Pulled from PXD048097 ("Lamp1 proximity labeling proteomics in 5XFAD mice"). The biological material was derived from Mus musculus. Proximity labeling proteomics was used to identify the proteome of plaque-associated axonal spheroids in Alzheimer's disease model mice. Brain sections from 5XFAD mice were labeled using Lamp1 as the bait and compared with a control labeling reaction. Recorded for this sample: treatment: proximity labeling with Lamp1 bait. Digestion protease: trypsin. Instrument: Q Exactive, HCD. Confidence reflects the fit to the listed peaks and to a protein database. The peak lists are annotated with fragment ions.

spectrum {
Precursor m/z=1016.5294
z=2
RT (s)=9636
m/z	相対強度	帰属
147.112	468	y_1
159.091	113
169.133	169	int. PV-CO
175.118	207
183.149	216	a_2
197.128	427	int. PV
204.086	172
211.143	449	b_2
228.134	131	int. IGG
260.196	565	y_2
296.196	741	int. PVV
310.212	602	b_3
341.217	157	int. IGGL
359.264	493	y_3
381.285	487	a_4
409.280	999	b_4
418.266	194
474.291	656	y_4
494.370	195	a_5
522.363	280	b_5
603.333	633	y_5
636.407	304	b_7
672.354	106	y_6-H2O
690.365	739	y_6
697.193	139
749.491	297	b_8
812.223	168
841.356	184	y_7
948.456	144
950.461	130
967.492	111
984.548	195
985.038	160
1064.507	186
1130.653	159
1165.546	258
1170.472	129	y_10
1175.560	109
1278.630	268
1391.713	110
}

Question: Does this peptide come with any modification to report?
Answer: Yes, it has trioxidation on C13.

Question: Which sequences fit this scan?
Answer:
* LPVVIGGLLDVDC(triox)SEDVIK, probability 0.90

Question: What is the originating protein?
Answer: Clathrin heavy chain 1 (Cltc, Q68FD5), residues 812 to 830; number of other genes with the same peptide: 1.